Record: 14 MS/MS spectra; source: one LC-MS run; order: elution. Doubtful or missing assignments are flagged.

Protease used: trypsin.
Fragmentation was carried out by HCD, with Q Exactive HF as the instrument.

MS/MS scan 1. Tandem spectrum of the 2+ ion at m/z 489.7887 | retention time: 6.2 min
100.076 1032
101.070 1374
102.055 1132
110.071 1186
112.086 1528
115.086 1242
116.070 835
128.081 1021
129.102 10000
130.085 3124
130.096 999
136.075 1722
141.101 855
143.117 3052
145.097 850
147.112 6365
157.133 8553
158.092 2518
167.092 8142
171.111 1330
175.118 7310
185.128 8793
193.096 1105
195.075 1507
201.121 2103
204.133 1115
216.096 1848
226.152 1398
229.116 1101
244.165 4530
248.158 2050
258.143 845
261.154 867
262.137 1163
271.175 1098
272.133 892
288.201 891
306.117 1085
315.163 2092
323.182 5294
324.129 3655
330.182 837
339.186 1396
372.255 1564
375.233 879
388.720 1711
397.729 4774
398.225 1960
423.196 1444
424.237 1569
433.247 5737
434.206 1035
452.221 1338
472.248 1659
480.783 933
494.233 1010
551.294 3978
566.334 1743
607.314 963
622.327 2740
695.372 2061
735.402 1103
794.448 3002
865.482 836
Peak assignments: 147.112 (y1) | 244.165 (y2) | 372.255 (y3) | 566.334 (y4) | 695.372 (y5) | 794.448 (y6) | 397.729 (y6++) | 865.482 (y7) | 433.247 (y7++) | 185.128 (b2) | 607.314 (b5) | 735.402 (b6) | 129.102 (y1-H2O) | 130.085 (y1-NH3) | 226.152 (y2-H2O) | 339.186 (y5-H2O++) | 388.720 (y6-H2O++) | 424.237 (y7-H2O++) | 157.133 (a2) | 480.783 (p-H2O++) | 423.196 (int. VEH[Carbamidomethyl]) | 452.221 (int. EH[Carbamidomethyl]K) | 494.233 (int. AVEH[Carbamidomethyl]) | 551.294 (int. VEH[Carbamidomethyl]K) | 102.055 (imm. E) | 110.071 (imm. H)
Best match: LAVEH[Carbamidomethyl]KPK [favoured]

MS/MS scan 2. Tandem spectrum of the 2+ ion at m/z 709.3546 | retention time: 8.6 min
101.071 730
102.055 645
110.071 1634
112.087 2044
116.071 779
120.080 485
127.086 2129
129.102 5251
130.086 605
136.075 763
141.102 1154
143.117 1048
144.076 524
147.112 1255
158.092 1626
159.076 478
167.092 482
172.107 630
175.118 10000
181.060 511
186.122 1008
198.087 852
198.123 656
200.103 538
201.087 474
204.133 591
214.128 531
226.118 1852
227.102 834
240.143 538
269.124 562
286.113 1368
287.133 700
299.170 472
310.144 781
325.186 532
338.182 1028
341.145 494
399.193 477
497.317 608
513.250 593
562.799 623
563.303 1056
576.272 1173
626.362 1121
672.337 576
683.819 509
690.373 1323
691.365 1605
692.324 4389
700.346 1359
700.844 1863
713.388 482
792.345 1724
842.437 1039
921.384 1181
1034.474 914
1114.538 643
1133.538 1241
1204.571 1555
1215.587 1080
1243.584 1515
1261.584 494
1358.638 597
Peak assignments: 175.118 (y1) | 576.272 (y5) | 792.345 (y7) | 921.384 (y8) | 1034.474 (y9) | 1133.538 (y10) | 1204.571 (y11) | 214.128 (b1) | 497.317 (b4) | 626.362 (b5) | 713.388 (b6) | 842.437 (b7) | 1114.538 (b10) | 1243.584 (b11) | 158.092 (y1-NH3) | 287.133 (y2-NH3) | 513.250 (b9-H2O++) | 1215.587 (a11) | 700.346 (p-H2O++) | 700.844 (p-NH3++) | 102.055 (imm. E) | 112.087 (imm. R-NH3)
Best match: [Carbamidomethyl]-RAVIESENSAER [probable]
Intensity explained: 44%
Bond coverage: 9 of 11

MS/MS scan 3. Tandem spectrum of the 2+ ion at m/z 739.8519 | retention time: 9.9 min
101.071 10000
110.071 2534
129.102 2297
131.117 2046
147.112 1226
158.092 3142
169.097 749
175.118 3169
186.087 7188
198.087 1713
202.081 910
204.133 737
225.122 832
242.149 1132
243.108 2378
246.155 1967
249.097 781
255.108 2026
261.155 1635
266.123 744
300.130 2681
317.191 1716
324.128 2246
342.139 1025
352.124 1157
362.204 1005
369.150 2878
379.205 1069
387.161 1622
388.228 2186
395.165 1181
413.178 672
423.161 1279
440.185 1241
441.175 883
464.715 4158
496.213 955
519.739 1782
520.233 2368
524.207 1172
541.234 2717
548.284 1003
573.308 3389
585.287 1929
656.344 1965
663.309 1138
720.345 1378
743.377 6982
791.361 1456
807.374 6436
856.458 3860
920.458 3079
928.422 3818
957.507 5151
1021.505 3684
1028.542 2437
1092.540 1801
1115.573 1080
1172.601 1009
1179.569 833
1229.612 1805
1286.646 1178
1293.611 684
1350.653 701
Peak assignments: 175.118 (y1) | 246.155 (y2) | 317.191 (y3) | 388.228 (y4) | 573.308 (y6) | 720.345 (y7) | 807.374 (y8) | 920.458 (y9) | 1021.505 (y10) | 1092.540 (y11) | 1179.569 (y12) | 1293.611 (y14) | 186.087 (b2) | 243.108 (b3) | 300.130 (b4) | 387.161 (b5) | 656.344 (y7-CH4SO) | 743.377 (y8-CH4SO) | 856.458 (y9-CH4SO) | 957.507 (y10-CH4SO) | 1028.542 (y11-CH4SO) | 1115.573 (y12-CH4SO) | 1172.601 (y13-CH4SO) | 1229.612 (y14-CH4SO) | 1286.646 (y15-CH4SO) | 369.150 (b5-H2O) | 440.185 (b6-H2O) | 541.234 (b7-H2O) | 101.071 (a1) | 158.092 (a2) | 202.081 (int. GGS)
Best match: [Carbamidomethyl]-AGGGSATLSM[Oxidation]GQAAAR [favoured]

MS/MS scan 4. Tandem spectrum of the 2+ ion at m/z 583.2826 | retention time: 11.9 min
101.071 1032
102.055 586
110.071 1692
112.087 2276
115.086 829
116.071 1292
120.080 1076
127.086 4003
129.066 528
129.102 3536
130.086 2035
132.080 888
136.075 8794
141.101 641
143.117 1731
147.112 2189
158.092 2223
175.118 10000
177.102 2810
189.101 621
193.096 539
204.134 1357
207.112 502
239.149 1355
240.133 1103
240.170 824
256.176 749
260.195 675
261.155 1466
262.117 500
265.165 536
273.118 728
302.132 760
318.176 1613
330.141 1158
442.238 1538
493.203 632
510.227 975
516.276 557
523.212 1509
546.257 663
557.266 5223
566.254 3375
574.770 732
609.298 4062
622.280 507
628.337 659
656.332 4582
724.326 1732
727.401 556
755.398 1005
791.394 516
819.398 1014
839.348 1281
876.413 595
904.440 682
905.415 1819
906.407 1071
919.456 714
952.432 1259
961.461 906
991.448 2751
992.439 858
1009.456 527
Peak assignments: 175.118 (y1) | 510.227 (y4) | 609.298 (y5) | 724.326 (y6) | 839.348 (y7) | 952.432 (y8) | 442.238 (b3) | 557.266 (b4) | 656.332 (b5) | 819.398 (b6) | 876.413 (b7) | 991.448 (b8) | 158.092 (y1-NH3) | 273.118 (y2-NH3) | 330.141 (y3-NH3) | 493.203 (y4-NH3) | 628.337 (a5) | 574.770 (p-NH3++) | 112.087 (imm. R-NH3) | 136.075 (imm. Y)
Best match: [Carbamidomethyl]-RLDDVYGDR [favoured]

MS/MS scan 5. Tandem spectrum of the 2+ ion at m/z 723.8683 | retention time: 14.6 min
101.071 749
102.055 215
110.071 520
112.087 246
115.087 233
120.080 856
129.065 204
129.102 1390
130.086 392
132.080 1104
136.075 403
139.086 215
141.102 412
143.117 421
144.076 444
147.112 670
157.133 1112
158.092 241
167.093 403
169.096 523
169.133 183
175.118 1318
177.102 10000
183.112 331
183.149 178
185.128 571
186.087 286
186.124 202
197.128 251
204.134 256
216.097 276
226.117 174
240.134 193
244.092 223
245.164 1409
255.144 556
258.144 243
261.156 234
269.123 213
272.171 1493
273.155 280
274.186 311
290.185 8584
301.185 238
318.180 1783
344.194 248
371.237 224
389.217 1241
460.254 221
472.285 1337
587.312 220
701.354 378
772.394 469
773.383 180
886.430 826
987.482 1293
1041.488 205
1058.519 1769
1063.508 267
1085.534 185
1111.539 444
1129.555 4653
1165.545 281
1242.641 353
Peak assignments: 175.118 (y1) | 272.171 (y2) | 371.237 (y3) | 472.285 (y4) | 587.312 (y5) | 701.354 (y6) | 772.394 (y7) | 886.430 (y8) | 987.482 (y9) | 1058.519 (y10) | 1129.555 (y11) | 1242.641 (y12) | 318.180 (b2) | 389.217 (b3) | 460.254 (b4) | 158.092 (y1-NH3) | 255.144 (y2-NH3) | 1041.488 (y10-NH3) | 1111.539 (y11-H2O) | 177.102 (a1) | 290.185 (a2) | 157.133 (int. IA-CO) | 169.133 (int. VP-CO) | 185.128 (int. IA) | 186.087 (int. NA) | 197.128 (int. VP) | 216.097 (int. TN) | 112.087 (imm. R-NH3) | 120.080 (imm. F)
Best match: [Carbamidomethyl]-FIAATNANDTVPR [probable]
Intensity explained: 75%
Bond coverage: 12 of 12

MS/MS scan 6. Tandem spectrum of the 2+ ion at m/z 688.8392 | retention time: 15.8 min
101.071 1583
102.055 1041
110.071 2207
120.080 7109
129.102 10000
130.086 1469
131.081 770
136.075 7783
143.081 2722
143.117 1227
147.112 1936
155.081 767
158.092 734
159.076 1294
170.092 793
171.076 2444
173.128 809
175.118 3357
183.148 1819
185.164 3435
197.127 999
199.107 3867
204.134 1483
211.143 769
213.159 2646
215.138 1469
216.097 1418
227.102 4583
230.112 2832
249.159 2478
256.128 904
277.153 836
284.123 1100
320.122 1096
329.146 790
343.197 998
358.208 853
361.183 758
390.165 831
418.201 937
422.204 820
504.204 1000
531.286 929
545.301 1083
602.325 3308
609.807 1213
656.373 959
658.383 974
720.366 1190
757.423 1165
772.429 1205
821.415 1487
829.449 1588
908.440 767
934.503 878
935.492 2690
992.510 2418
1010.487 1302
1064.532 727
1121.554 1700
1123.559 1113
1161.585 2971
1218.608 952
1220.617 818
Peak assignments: 175.118 (y1) | 361.183 (y2) | 418.201 (y3) | 531.286 (y4) | 602.325 (y5) | 358.208 (y6++) | 829.449 (y7) | 992.510 (y8) | 1121.554 (y9) | 1218.608 (y10) | 609.807 (y10++) | 159.076 (b2) | 256.128 (b3) | 158.092 (y1-NH3) | 131.081 (a2) | 390.165 (int. PEY) | 504.204 (int. PEYN) | 102.055 (imm. E) | 136.075 (imm. Y)
Best match: GTPEYNIALGE[Carbamidomethyl]R [probable]
Intensity explained: 27%
Bond coverage: 10 of 11

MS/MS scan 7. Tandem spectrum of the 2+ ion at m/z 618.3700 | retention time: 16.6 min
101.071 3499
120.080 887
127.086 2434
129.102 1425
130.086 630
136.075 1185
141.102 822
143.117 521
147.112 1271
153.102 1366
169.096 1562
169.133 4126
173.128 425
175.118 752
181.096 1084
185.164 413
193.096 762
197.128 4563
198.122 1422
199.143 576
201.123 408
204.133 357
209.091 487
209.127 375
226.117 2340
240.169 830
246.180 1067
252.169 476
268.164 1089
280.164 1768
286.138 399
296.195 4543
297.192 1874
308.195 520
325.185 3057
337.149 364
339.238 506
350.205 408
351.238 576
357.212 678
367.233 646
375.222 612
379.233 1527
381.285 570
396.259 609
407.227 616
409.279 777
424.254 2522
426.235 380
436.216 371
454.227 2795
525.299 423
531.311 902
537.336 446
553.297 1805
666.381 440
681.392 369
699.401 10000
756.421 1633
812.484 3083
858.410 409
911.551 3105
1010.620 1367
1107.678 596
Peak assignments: 147.112 (y1) | 246.180 (y2) | 375.222 (y3) | 531.311 (y5) | 699.401 (y7) | 350.205 (y7++) | 812.484 (y8) | 911.551 (y9) | 1010.620 (y10) | 1107.678 (y11) | 226.117 (b2) | 325.185 (b3) | 424.254 (b4) | 537.336 (b5) | 129.102 (y1-H2O) | 130.086 (y1-NH3) | 357.212 (y3-H2O) | 681.392 (y7-H2O) | 101.071 (a1) | 198.122 (a2) | 297.192 (a3) | 396.259 (a4) | 141.102 (int. PA-CO) | 169.096 (int. PA) | 169.133 (int. PV-CO) | 197.128 (int. PV) | 199.143 (int. VV) | 286.138 (int. GVE) | 296.195 (int. PVV) | 409.279 (int. PVVI) | 454.227 (int. PAGVE) | 553.297 (int. PAGVEV)
Best match: [Carbamidomethyl]-APVVIPAGVEVK [favoured]

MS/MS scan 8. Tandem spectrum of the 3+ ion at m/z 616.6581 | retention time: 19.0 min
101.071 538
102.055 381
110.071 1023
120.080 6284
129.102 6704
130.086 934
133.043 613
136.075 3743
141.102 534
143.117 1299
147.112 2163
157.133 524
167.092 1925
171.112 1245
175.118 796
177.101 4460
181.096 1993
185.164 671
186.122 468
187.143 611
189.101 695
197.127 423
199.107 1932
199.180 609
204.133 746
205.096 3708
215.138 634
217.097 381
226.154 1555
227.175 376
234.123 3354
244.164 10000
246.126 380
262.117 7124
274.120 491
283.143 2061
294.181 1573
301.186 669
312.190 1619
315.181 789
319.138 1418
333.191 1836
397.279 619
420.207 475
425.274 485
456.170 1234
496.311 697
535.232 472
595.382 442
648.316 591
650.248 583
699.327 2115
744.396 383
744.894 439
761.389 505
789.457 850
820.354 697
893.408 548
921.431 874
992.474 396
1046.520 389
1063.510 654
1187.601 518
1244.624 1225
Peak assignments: 147.112 (y1) | 244.164 (y2) | 699.327 (y6) | 893.408 (y7) | 992.474 (y8) | 1063.510 (y9) | 744.396 (y13++) | 205.096 (b2) | 262.117 (b3) | 129.102 (y1-H2O) | 130.086 (y1-NH3) | 226.154 (y2-H2O) | 177.101 (a2) | 234.123 (a3) | 143.117 (int. AV-CO) | 171.112 (int. AV) | 181.096 (int. PT-H2O) | 187.143 (int. TL-CO) | 197.127 (int. VP) | 199.107 (int. PT) | 199.180 (int. LI-CO) | 215.138 (int. TL) | 227.175 (int. LI) | 294.181 (int. PTL-H2O) | 312.190 (int. PTL) | 397.279 (int. LIAV) | 425.274 (int. PTLI) | 456.170 (int. PEND) | 496.311 (int. PTLIA) | 595.382 (int. PTLIAV) | 102.055 (imm. E) | 110.071 (imm. H) | 120.080 (imm. F) | 744.894 (y13++ iso1)
Best match: GFGVPTLIAVH[Carbamidomethyl]PENDPK [probable]
Intensity explained: 72%
Bond coverage: 9 of 16

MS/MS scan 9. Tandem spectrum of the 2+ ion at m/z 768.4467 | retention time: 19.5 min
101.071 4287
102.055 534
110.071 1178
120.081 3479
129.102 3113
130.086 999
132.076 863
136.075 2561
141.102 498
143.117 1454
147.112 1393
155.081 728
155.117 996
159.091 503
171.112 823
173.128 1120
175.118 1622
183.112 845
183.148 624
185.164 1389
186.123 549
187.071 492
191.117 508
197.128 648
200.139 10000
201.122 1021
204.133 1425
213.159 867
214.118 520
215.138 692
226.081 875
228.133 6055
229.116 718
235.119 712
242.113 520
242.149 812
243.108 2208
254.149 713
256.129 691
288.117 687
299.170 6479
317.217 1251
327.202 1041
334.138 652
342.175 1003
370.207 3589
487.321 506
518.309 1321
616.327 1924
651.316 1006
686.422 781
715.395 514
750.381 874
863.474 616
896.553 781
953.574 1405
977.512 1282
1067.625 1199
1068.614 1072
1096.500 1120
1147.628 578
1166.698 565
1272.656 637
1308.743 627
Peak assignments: 147.112 (y1) | 204.133 (y2) | 317.217 (y3) | 487.321 (y5) | 686.422 (y7) | 896.553 (y9) | 953.574 (y10) | 1067.625 (y11) | 228.133 (b2) | 299.170 (b3) | 370.207 (b4) | 129.102 (y1-H2O) | 130.086 (y1-NH3) | 186.123 (y2-H2O) | 101.071 (a1) | 200.139 (a2) | 143.117 (int. VA-CO) | 155.081 (int. GP) | 171.112 (int. VA) | 185.164 (int. VL-CO) | 213.159 (int. VL) | 214.118 (int. VN) | 242.149 (int. VAA) | 342.175 (int. AVNG)
Best match: [Carbamidomethyl]-AVAAVNGPIAQAVLGK [favoured]

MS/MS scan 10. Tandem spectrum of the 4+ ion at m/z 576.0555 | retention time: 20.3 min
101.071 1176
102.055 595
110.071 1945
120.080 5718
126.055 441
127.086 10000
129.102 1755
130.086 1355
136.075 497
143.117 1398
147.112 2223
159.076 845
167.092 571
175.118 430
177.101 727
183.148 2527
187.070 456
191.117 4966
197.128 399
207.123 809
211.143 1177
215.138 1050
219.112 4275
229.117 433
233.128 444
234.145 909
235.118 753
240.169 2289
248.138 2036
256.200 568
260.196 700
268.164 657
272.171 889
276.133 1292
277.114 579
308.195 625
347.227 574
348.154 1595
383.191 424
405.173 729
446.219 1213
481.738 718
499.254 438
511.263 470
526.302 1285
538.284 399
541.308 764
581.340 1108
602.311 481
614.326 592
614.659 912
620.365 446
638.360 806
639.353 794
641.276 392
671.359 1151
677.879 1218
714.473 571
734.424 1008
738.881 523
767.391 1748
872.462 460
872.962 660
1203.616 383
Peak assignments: 147.112 (y1) | 234.145 (y2) | 347.227 (y3) | 541.308 (y4) | 638.360 (y5) | 767.391 (y13++) | 872.462 (y15++) | 614.326 (y16+++) | 219.112 (b2) | 348.154 (b3) | 129.102 (y1-H2O) | 130.086 (y1-NH3) | 191.117 (a2) | 308.195 (int. LPP) | 101.071 (imm. Q) | 102.055 (imm. E) | 110.071 (imm. H) | 120.080 (imm. F) | 136.075 (imm. Y) | 614.659 (y16+++ iso1) | 872.962 (y15++ iso1)
Best match: AFELPPLPYAHDALQPH[Carbamidomethyl]ISK [favoured]

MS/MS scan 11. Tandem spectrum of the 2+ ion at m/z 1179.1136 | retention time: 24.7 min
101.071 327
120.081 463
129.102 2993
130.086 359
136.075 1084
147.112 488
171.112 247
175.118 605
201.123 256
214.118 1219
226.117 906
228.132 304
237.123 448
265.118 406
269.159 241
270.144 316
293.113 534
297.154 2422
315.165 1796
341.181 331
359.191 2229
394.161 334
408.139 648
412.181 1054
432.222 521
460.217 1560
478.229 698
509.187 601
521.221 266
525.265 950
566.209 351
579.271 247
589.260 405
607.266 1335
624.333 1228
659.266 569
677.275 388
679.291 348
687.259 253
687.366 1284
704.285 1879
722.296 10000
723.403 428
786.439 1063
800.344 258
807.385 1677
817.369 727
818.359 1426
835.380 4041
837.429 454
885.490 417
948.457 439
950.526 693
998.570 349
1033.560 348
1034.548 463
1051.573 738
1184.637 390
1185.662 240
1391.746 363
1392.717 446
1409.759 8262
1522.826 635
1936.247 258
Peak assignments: 147.112 (y1) | 359.191 (y3) | 687.366 (y6) | 786.439 (y7) | 885.490 (y8) | 998.570 (y9) | 1184.637 (y11) | 1409.759 (y13) | 1522.826 (y14) | 214.118 (b2) | 315.165 (b3) | 478.229 (b4) | 607.266 (b5) | 722.296 (b6) | 835.380 (b7) | 948.457 (b8) | 130.086 (y1-NH3) | 341.181 (y3-H2O) | 1391.746 (y13-H2O) | 1392.717 (y13-NH3) | 297.154 (b3-H2O) | 460.217 (b4-H2O) | 589.260 (b5-H2O) | 704.285 (b6-H2O) | 817.369 (b7-H2O) | 129.102 (a1) | 579.271 (a5) | 807.385 (a7) | 226.117 (int. PQ) | 228.132 (int. NL) | 237.123 (int. TY-CO) | 265.118 (int. TY) | 293.113 (int. YE) | 394.161 (int. TYE) | 408.139 (int. YED) | 412.181 (int. PQAD) | 509.187 (int. TYED) | 521.221 (int. YEDL) | 525.265 (int. PQADL) | 624.333 (int. PQADLV) | 101.071 (imm. Q) | 136.075 (imm. Y)
Best match: [Carbamidomethyl]-VGTYEDLIPQADLVVNLTPDK [favoured]

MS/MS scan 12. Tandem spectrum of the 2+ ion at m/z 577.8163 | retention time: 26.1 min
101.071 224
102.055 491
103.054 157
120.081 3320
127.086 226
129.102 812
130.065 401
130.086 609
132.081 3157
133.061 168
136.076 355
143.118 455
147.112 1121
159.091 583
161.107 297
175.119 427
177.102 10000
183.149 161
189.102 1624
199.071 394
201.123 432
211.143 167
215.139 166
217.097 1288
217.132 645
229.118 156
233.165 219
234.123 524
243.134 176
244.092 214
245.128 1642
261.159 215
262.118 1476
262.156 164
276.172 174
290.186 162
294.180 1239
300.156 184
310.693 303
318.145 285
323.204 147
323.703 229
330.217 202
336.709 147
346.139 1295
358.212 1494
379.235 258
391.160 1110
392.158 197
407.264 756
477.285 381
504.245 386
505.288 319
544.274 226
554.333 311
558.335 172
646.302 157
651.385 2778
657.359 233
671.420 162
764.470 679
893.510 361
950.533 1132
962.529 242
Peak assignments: 147.112 (y1) | 294.180 (y2) | 407.264 (y3) | 554.333 (y4) | 651.385 (y5) | 764.470 (y6) | 893.510 (y7) | 950.533 (y8) | 262.118 (b2) | 391.160 (b3) | 504.245 (b4) | 129.102 (y1-H2O) | 130.086 (y1-NH3) | 276.172 (y2-H2O) | 177.102 (a1) | 234.123 (a2) | 183.149 (int. LP-CO) | 211.143 (int. LP) | 215.139 (int. EL-CO) | 217.132 (int. PF-CO) | 233.165 (int. FL-CO) | 243.134 (int. EL) | 245.128 (int. PF) | 261.159 (int. FL) | 300.156 (int. GEL) | 358.212 (int. LPF) | 102.055 (imm. E) | 120.081 (imm. F)
Best match: [Carbamidomethyl]-FGELPFLFK [probable]
Intensity explained: 67%
Bond coverage: 8 of 8

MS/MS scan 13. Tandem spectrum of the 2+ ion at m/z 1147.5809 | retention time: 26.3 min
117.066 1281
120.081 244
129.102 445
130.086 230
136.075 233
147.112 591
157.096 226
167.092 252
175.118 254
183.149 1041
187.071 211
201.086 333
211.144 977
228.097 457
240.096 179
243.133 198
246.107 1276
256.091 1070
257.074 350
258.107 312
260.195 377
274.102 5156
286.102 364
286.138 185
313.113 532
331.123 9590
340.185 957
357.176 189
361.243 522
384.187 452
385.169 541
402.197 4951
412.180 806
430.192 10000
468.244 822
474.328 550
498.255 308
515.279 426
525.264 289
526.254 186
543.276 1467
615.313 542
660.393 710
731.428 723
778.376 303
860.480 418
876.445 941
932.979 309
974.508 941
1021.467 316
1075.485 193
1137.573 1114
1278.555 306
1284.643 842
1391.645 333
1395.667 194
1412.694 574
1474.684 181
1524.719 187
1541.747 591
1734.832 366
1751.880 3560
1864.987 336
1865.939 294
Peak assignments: 147.112 (y1) | 260.195 (y2) | 361.243 (y3) | 474.328 (y4) | 660.393 (y6) | 731.428 (y7) | 860.480 (y8) | 974.508 (y9) | 1137.573 (y10) | 1284.643 (y11) | 1412.694 (y12) | 1541.747 (y13) | 1751.880 (y15) | 876.445 (y15++) | 932.979 (y16++) | 274.102 (b2) | 331.123 (b3) | 430.192 (b4) | 543.276 (b5) | 129.102 (y1-H2O) | 130.086 (y1-NH3) | 1395.667 (y12-NH3) | 1524.719 (y13-NH3) | 256.091 (b2-H2O) | 313.113 (b3-H2O) | 412.180 (b4-H2O) | 525.264 (b5-H2O) | 117.066 (a1) | 246.107 (a2) | 402.197 (a4) | 515.279 (a5) | 157.096 (int. GV) | 183.149 (int. IP-CO) | 187.071 (int. EG) | 201.086 (int. EA) | 211.144 (int. IP) | 240.096 (int. EQ-H2O) | 243.133 (int. LE) | 258.107 (int. EQ) | 286.138 (int. EGV) | 340.185 (int. PLE) | 468.244 (int. PLEQ) | 615.313 (int. PLEQF) | 778.376 (int. PLEQFY) | 120.081 (imm. F) | 136.075 (imm. Y)
Best match: [Carbamidomethyl]-SEGVIPLEQFYNEAGELTIK [uncertain]; alternatively SE[Carbamidomethyl]GVIPLEQFYNEAGELTIK [outside chance]
Too few site-determining ions to place the modification firmly.

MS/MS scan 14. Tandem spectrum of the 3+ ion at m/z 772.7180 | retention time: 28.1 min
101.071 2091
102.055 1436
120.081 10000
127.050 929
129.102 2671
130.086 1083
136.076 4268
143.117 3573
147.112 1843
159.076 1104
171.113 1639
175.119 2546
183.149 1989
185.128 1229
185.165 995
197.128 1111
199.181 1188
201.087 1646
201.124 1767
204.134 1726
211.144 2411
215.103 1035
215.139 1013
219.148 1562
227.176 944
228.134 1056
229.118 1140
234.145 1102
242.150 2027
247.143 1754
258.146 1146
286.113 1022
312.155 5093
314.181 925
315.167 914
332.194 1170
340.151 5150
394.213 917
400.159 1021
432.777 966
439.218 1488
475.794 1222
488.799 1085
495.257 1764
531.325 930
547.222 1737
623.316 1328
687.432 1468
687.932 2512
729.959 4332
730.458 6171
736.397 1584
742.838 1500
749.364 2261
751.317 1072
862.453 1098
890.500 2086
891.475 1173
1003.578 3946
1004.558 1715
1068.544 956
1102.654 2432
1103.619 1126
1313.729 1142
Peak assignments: 147.112 (y1) | 204.134 (y2) | 332.194 (y3) | 495.257 (y4) | 623.316 (y5) | 736.397 (y6) | 1068.544 (y9) | 286.113 (b2) | 400.159 (b3) | 547.222 (b4) | 751.317 (b6) | 129.102 (y1-H2O) | 130.086 (y1-NH3) | 314.181 (y3-H2O) | 315.167 (y3-NH3) | 101.071 (imm. Q) | 120.081 (imm. F) | 136.076 (imm. Y)
Best match: [Carbamidomethyl]-NNNFFGLVDGLNFALQYQGK [favoured]